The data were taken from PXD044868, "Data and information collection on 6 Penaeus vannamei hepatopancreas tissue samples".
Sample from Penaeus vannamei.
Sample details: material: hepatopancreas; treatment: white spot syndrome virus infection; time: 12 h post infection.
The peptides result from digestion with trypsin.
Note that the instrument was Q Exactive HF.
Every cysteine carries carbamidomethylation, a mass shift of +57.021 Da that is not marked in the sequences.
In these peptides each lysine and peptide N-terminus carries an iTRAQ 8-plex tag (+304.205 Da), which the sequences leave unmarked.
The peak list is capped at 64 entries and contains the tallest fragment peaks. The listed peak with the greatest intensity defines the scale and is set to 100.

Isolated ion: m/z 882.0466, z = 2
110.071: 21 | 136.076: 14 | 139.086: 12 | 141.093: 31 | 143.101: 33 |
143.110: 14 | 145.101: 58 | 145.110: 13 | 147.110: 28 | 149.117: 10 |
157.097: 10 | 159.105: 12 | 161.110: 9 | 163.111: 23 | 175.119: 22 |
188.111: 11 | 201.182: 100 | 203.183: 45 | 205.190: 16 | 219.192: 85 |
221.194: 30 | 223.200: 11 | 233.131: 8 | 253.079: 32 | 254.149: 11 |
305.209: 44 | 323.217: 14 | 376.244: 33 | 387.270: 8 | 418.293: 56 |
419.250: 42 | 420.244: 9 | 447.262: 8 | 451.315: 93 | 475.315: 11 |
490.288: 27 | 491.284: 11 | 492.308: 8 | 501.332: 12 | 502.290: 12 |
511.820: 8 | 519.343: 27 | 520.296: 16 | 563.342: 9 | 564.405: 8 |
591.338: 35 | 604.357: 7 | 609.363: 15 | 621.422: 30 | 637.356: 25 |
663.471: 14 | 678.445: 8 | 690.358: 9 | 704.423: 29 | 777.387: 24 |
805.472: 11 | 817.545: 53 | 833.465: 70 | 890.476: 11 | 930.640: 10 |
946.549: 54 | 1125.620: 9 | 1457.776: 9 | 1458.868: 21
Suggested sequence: NTALELPVGIK - confident
Theoretical neutral mass: 1762.0814 Da
Explained intensity: 32%
Bonds covered: 9 of 10
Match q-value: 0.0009
From protein: Ubiquitin carboxyl-terminal hydrolase (C7M84_015067, A0A3R7Q2K8)
Protein's organism: Penaeus vannamei
Measured neutral mass: 1762.079 Da
Annotation:
- y1, 451.315
- b5, 833.465
- b6, 946.549
- y5, 817.545
- b1, 419.250
- b3, 591.338
- y3, 621.422
- b4, 704.423
- b2, 520.296
- b2-H2O, 502.290
- a5, 805.472
- internal PVG, 254.149
- y6, 930.640
- a3, 563.342
- y2, 564.405
- a2, 492.308